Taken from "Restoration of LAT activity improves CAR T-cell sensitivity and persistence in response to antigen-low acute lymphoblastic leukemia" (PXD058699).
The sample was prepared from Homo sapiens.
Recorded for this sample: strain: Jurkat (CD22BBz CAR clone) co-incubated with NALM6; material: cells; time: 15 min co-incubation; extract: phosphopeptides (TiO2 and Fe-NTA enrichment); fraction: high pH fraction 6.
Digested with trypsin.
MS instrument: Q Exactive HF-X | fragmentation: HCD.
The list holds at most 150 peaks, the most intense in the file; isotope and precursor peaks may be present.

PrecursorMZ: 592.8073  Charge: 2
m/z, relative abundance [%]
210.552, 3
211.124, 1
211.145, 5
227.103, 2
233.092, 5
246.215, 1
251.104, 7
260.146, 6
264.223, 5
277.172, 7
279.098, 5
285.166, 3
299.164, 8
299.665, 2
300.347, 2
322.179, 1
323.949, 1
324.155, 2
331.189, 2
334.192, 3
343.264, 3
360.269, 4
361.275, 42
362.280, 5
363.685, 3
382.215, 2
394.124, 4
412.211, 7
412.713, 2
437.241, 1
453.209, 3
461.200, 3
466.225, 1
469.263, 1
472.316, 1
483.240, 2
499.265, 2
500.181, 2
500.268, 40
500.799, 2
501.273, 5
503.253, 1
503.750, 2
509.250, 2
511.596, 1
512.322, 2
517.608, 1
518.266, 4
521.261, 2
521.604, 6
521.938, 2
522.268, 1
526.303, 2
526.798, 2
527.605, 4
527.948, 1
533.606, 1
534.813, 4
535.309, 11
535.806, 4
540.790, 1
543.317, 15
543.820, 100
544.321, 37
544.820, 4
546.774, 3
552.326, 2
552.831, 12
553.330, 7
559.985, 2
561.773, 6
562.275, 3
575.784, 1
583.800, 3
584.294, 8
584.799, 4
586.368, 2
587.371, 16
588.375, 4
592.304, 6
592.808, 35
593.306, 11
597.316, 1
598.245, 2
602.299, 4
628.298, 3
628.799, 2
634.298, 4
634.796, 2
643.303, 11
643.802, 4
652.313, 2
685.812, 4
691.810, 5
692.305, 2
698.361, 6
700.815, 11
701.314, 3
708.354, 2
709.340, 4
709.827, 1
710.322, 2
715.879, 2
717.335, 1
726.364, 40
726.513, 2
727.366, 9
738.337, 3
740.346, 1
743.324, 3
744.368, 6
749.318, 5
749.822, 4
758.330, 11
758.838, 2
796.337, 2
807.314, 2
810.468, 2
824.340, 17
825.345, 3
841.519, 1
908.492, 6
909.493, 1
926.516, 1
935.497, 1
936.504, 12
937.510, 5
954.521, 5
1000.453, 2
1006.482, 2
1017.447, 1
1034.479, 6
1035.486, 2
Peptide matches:
* NR[+6.0201]GPS[+79.9663]PEPLK[+4.0251] | firm
Modifications: a heavy SILAC label on R2, phosphorylation on S5 and a SILAC label on K10 | Formula: C41[13C]6H76[2H]4N15O18P | Calculated monoisotopic mass: 1183.5996 Da | Mass error: +0.4 ppm | Matched intensity: 61% | Bonds covered: 6 of 9 | Protein match: Centromere protein I (CENPI, Q92674) | Protein positions: 280-289 | Protein's organism: Homo sapiens | Neutral mass: 1183.600 Da | Order not shown by the fragments: N1-R2, P4-S5, P6-E7
Fragment assignments: 211.145 [int PL], 227.103 [int PE], 260.146 [b2-NH3], 264.223 [y2], 277.172 [b2], 299.164 [b6-H3PO4++], 299.665 [b6-H3PO4++ iso1], 324.155 [int PEP], 334.192 [b3], 343.264 [y3-H2O], 361.275 [y3], 362.280 [y3 iso1], 363.685 [b7-H3PO4++], 412.211 [b8-H3PO4++], 412.713 [b8-H3PO4++ iso1], 437.241 [int PEPL], 461.200 [b8++], 500.268 [b5-H3PO4], 501.273 [b5-H3PO4 iso1], 543.820 [prec-H3PO4++], 544.321 [prec-H3PO4++ iso1], 544.820 [prec-H3PO4++ iso2], 583.800 [prec-H2O++], 584.294 [prec-NH3++], 584.799 [prec-NH3++ iso1], 587.371 [y5], 588.375 [y5 iso1], 592.808 [prec++], 593.306 [prec++ iso1], 597.316 [b6-H3PO4], 598.245 [b5], 726.364 [b7-H3PO4], 727.366 [b7-H3PO4 iso1], 807.314 [b7-NH3], 810.468 [y8-H3PO4], 824.340 [b7], 825.345 [b7 iso1], 936.504 [b9-H3PO4], 937.510 [b9-H3PO4 iso1], 1006.482 [a9], 1017.447 [b9-NH3], 1034.479 [b9], 1035.486 [b9 iso1]